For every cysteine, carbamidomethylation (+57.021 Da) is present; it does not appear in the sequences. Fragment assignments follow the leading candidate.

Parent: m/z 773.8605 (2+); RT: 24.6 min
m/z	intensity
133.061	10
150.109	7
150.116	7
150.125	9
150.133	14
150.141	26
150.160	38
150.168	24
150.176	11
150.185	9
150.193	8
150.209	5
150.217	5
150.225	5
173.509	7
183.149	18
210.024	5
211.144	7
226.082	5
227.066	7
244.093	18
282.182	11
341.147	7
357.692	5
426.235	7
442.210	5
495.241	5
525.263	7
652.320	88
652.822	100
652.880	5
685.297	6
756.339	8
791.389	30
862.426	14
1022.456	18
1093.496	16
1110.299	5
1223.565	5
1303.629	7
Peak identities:
- 226.082: b2-H2O
- 227.066: b2-NH3
- 244.093: b2
- 282.182: PLA internal
- 341.147: b3
- 442.210: PLAC internal
- 495.241: y5
- 525.263: b5
- 652.320: y13^2
- 652.822: y13^2 iso1
- 685.297: b6
- 756.339: b7
- 791.389: y8
- 862.426: y9
- 1022.456: y10
- 1093.496: y11
- 1303.629: y13
Peptide call: DQPLACAPQASSSSK, probability 99%
Molecular formula: C62H103N19O25S; Calculated monoisotopic mass: 1545.7093 Da; Explained intensity: 60%; Backbone bonds with an ion: 7 of 14; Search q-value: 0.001

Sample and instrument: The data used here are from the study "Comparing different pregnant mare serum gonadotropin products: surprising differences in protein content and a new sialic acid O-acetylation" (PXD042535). The sample was prepared from Equus caballus. Conditions of this sample: material: pregnant mare serum gonadotropin product; product: company C. Enzymatic digestion was performed using trypsin. Instrument of acquisition: Q Exactive.